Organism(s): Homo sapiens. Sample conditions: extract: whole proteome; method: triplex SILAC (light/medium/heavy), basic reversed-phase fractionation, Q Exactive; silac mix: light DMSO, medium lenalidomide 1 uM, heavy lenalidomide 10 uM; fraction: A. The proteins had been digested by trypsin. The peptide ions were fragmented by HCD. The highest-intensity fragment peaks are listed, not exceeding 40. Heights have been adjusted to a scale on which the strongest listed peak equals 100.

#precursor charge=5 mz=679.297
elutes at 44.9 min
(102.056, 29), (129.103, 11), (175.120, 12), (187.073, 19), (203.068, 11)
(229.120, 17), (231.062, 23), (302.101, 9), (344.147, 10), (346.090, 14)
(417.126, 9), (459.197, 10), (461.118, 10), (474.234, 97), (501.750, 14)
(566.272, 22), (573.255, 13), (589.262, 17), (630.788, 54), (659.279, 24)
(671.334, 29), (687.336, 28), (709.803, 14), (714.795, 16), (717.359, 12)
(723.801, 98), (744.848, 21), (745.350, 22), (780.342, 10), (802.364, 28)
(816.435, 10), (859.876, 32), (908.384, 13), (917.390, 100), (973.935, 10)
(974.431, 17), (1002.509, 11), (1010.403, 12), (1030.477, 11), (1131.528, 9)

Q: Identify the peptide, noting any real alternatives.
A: KKEDDDGEIDDGEIDDDDLEEGEVKDPSDR 99%

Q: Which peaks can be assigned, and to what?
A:
917.390 b8
723.801 b13++
474.234 y4
630.788 y11++
859.876 y15++
102.056 imm(E)
687.336 y12++
802.364 y14++
659.279 b12++
231.062 internal DD
566.272 y10++
745.350 y13++ M+1
744.848 y13++
187.073 internal GE
974.431 y17++ M+1
589.262 y5
229.120 internal ID
714.795 b13-H2O++
501.750 y9++
346.090 internal DDD
573.255 b10++
908.384 y16-H2O++
175.120 y1
1010.403 b18++
717.359 y6
129.103 b2++
203.068 internal SD
1030.477 b9
780.342 b14++
344.147 internal IDD
461.118 internal DDDD
459.197 b8++
973.935 y17++
1131.528 y10
302.101 internal DGE
417.126 internal DDGE

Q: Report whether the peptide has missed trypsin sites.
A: Number missed: 3, directly after K1, K2 and K25.

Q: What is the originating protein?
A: Zinc finger CCCH domain-containing protein 18 (ZC3H18, Q86VM9), residues 187 to 216.

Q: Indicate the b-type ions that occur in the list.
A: b2, b8, b9, b10, b12, b13, b14 and b18.